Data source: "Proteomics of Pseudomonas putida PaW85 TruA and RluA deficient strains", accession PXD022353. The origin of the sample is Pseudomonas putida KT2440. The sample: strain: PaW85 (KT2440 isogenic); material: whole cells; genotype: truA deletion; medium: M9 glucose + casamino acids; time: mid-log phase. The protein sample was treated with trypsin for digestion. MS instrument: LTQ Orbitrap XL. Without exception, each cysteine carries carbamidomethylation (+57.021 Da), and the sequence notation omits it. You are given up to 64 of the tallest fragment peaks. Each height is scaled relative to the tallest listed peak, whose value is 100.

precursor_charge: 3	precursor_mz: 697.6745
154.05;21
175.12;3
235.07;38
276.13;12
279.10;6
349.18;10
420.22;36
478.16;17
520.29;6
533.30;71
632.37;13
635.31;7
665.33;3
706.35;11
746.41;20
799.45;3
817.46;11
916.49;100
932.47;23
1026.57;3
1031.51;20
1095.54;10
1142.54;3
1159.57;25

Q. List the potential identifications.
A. {"FQTQYGLSAYDANVLASSR": "99%"}

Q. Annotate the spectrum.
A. 175.12 is y1+, 349.18 is y3+, 420.22 is y4+, 533.30 is y5+, 632.37 is y6+, 746.41 is y7+, 817.46 is y8+, 932.47 is y9+, 1095.54 is y10+, 276.13 is b2+, 799.45 is y8-H2O+, 279.10 is int YD
Apparently also in the isolation window: SM[+15.9949]QDPLADMLTR/2 at m/z 697.33, with 235.07 is b2+, 478.16 is b4+, 520.29 is y4+, 635.31 is y5+, 706.35 is y6+, 916.49 is y8+, 1031.51 is y9+, 1159.57 is y10+